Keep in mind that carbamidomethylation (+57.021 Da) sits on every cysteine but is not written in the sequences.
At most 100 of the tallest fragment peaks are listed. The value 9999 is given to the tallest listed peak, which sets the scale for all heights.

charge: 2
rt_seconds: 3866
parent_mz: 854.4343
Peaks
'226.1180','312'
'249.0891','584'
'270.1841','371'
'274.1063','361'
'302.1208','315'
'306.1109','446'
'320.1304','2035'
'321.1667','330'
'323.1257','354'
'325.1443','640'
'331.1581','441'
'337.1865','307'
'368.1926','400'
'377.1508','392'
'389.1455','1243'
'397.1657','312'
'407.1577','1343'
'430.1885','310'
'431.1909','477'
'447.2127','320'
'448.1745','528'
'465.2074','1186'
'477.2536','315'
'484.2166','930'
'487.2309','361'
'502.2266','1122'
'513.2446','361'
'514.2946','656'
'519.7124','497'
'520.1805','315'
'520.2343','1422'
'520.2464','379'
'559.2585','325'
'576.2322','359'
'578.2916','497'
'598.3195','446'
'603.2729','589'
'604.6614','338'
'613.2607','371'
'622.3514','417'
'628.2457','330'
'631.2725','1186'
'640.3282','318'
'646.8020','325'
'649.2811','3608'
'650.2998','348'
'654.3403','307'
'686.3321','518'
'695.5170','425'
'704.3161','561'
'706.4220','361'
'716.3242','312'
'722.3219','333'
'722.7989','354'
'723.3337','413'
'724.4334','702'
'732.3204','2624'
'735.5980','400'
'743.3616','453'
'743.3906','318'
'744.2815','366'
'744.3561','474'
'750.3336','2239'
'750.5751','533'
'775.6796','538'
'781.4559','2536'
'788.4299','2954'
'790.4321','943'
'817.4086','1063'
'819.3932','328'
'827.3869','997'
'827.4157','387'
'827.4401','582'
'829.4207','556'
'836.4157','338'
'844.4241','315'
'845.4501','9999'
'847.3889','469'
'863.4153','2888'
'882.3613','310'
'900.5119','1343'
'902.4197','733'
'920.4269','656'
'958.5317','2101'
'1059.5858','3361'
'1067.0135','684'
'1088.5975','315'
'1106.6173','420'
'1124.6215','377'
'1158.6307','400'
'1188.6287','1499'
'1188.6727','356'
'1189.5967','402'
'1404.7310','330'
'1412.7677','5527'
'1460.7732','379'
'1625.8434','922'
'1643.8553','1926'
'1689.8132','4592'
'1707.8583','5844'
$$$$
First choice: TM(+15.99)ASLETIGPLINGM(+15.99)K (confidence 0.99)
Mods: oxidation on M2 and oxidation on M15
Chemical formula: C72H126N18O25S2
Theoretical neutral mass: 1706.8583 Da
Mass error: -2.5 ppm
Bond coverage: 10 of 15
Measured neutral mass: 1706.854 Da
Order not fixed by the main ion series: T1-M2, P10-L11, N13-K16
Fragment assignments: 845.45 [y_8], 1707.86 [precursor], 649.28 [b_6], 1059.59 [y_10], 788.43 [y_7], 863.42 [b_8], 732.32 [b_7-H2O], 781.46 [y_8-CH4SO], 750.33 [b_7], 958.53 [y_9], 320.13 [b_3], 1188.63 [y_11], 407.16 [b_4], 389.15 [b_4-H2O], 465.21 [y_4], 631.27 [b_6-H2O], 502.23 [b_5-H2O], 902.42 [b_9-H2O], 724.43 [y_7-CH4SO], 514.29 [y_5-CH4SO], 920.43 [b_9], 249.09 [b_2], 686.33 [b_7-CH4SO], 578.29 [y_5], 306.11 [internal M(+15.99)AS], 520.25 [b_5], 1124.62 [y_11-CH4SO], 302.12 [b_3-H2O]

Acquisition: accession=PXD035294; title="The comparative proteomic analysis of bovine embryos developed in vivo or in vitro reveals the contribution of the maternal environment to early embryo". The sample under study is from Bos taurus. Sample conditions: material: pool of 4 embryos; time: 8-12 cell stage. The protease here was trypsin. The experiment used timsTOF as its mass spectrometer.